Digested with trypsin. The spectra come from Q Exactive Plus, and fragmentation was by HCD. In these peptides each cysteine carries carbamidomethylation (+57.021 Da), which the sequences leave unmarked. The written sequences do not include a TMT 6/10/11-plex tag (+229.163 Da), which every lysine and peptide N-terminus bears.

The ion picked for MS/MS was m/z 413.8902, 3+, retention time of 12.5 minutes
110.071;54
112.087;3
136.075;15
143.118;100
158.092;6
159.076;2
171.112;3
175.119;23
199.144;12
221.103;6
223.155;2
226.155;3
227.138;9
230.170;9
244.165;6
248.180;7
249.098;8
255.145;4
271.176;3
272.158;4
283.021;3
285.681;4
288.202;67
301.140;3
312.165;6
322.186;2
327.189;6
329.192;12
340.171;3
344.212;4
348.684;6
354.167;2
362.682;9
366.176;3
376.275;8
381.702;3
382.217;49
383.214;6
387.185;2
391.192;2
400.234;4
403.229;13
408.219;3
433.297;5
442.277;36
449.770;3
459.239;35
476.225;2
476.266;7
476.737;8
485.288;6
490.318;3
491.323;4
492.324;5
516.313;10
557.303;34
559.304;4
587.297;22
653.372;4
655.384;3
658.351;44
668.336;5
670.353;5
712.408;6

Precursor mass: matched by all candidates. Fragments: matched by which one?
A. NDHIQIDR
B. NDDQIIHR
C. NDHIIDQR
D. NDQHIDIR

Option: D; peptide: NDQHIDIR. Matched ions (b and y): 4 for A, 3 for B, 3 for C and 11 for D.

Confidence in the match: 90%
Peak identities:
  288.20 y2
  110.07 Imm-H
  382.22 y6-H2O^2+
  459.24 b2
  175.12 y1
  587.30 b3
  403.23 y3
  516.31 y4
  230.17 cleaved tag
  362.68 b4^2+
  476.74 b6^2+
  158.09 y1-NH3
  327.19 y5^2+
  653.37 y5
  344.21 b1
  559.30 a3
  112.09 Imm-R-NH3
  271.18 y2-NH3
  408.22 precursor-NH3^3+
  366.18 internal HID
  354.17 b4-NH3^2+